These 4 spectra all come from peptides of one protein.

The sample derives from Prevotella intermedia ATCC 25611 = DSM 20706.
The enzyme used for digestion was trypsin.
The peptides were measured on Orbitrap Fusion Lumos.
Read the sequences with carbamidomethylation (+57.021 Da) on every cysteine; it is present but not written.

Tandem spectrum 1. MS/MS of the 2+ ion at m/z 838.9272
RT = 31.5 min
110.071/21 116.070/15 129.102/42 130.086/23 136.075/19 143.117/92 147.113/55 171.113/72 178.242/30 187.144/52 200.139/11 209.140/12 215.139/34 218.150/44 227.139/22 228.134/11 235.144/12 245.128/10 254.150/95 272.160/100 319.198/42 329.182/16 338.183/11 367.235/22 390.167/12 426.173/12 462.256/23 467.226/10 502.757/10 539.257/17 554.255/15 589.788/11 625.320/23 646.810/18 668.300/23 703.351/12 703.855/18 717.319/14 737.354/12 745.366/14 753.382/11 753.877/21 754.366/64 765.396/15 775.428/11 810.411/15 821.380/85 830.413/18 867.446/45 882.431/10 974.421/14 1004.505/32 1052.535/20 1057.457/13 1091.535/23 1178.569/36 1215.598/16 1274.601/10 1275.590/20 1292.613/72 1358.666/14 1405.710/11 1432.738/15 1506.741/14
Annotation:
272.160,b3
254.150,b3-H2O
143.117,a2
1292.613,y11
171.113,b2
754.366,y6
147.113,y1
187.144,internal IT-CO
867.446,y7
218.150,y2
129.102,y1-H2O
319.198,y3
1178.569,y10
215.139,internal IT
1004.505,y8
1091.535,y9
130.086,y1-NH3
462.256,y4
625.320,y5
367.235,b4-H2O
753.877,y13++
110.071,H immonium
1275.590,y11-NH3
1052.535,b10
136.075,Y immonium
703.855,y12++ M+1
830.413,p-NH3++
646.810,y11++
1215.598,b11
329.182,internal TIN
810.411,b8
1358.666,b12
745.366,y13-NH3++
1506.741,y13
703.351,y12++
426.173,internal NSSH
338.183,internal SHI
589.788,y10++
228.134,internal IN
200.139,y2-H2O
502.757,y8++
467.226,internal SHIE
1274.601,y11-H2O
First choice: GITINSSHIEYE[Methyl]TAK - 90%

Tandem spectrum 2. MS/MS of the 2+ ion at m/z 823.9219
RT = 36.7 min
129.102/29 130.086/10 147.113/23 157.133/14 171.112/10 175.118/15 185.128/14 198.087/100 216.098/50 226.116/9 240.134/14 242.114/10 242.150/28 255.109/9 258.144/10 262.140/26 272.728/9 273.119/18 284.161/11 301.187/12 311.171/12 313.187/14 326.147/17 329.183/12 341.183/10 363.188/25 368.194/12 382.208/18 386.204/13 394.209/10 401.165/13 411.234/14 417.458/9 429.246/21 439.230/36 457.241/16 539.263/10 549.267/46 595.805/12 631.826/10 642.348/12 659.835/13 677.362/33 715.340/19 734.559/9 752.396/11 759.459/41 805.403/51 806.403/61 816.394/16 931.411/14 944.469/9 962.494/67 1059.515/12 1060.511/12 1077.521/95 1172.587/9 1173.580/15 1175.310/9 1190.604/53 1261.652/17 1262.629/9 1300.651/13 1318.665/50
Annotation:
198.087,b3-H2O
1077.521,y9
962.494,y8
806.403,y6
1190.604,y10
1318.665,y12
216.098,b3
549.267,y4
439.230,b6-H2O
677.362,y5
129.102,y1-H2O
242.150,internal ALG
262.140,y2
363.188,y3
147.113,y1
429.246,a6
1261.652,y11
457.241,b6
1173.580,y10-NH3
185.128,internal AL
157.133,internal AL-CO
313.187,internal ALGA
240.134,internal EK-H2O
401.165,internal N[Deamidated]GVE
1300.651,y12-H2O
386.204,b5
659.835,y12++
1060.511,y9-H2O M+1
301.187,a4
329.183,b4
595.805,y10++
368.194,b5-H2O
311.171,b4-H2O
1059.515,y9-H2O
539.263,y9++
258.144,internal EK
171.112,internal LG
130.086,y1-NH3
1172.587,y10-H2O
First choice: GSALGALN[Deamidated]GVEKWTDK - 99%

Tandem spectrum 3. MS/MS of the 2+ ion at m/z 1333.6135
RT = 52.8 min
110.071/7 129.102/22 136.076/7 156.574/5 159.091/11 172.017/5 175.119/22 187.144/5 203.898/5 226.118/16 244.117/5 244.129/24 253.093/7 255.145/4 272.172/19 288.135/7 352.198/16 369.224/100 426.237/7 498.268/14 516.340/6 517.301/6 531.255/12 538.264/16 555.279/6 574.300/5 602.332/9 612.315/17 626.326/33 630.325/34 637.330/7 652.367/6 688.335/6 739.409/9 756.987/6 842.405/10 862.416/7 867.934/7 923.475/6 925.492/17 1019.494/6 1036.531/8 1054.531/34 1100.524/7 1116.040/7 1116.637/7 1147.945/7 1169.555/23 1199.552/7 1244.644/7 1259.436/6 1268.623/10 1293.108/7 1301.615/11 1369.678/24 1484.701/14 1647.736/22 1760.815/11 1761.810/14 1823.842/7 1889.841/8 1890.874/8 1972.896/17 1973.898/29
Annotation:
369.224,y3
630.325,b5
1054.531,y8
626.326,y5
1973.898,y16-CH4SO M+1
1369.678,y11
244.129,internal DK
1169.555,y9
1647.736,y13
175.119,y1
272.172,y2
1972.896,y16-CH4SO
925.492,y7
612.315,b5-H2O
352.198,y3-NH3
1761.810,y14 M+1
1484.701,y12
498.268,y4
531.255,b4
159.091,W immonium
1760.815,y14
1301.615,p-CH4SO++
842.405,b7-CH4SO
1268.623,y10
602.332,a5
739.409,y6
1036.531,y8-H2O
1889.841,y15
288.135,b2
1019.494,b8
255.145,y2-NH3
First choice: WTDKVM[Oxidation]ELM[Dioxidation]DTVDEWIQEPPR - 90%

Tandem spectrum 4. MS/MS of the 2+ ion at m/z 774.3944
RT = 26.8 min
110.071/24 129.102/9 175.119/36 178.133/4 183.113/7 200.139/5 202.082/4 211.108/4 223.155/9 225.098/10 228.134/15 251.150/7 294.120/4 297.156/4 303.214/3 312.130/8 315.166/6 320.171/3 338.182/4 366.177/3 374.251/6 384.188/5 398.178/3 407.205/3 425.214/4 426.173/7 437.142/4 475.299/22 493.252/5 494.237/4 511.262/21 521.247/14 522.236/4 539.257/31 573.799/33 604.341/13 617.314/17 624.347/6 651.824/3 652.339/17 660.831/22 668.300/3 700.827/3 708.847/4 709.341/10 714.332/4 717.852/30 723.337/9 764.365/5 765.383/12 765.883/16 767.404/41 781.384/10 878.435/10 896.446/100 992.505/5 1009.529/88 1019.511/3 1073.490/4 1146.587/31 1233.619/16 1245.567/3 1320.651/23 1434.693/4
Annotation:
896.446,y7
1009.529,y8
767.404,y6
175.119,y1
573.799,y9++
539.257,b5
1146.587,y9
717.852,y12++
110.071,H immonium
1320.651,y11
660.831,y11++
475.299,y4
511.262,a5
617.314,y10++
652.339,b6
765.883,p-NH3++
1233.619,y10
228.134,b2
521.247,b5-H2O
604.341,y5
765.383,p-H2O++
709.341,y12-NH3++
225.098,internal SH
878.435,y7-H2O
781.384,b7
223.155,internal HI-CO
312.130,internal SSH
426.173,internal NSSH
251.150,internal HI
374.251,y3
624.347,a6
315.166,b3
384.188,b4-H2O
992.505,y8-NH3
200.139,a2
708.847,y12-H2O++
1434.693,y12
425.214,internal SSHI
211.108,b2-NH3
202.082,internal NS
338.182,internal SHI
297.156,b3-H2O
294.120,internal SSH-H2O
1073.490,b9
1245.567,b11
651.824,y11-H2O++
303.214,y2
320.171,internal SHI-H2O
First choice: INSSHIEYETAKR - 99%

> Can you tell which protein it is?
Elongation factor Tu (tuf, A0A2A6EK37).

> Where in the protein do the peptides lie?
GITINSSHIEYETAK (62-76), INSSHIEYETAKR (65-77), GSALGALNGVEKWTDK (174-189), WTDKVMELMDTVDEWIQEPPR (186-206).

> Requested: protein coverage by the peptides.
49 of 396 residues covered (12%).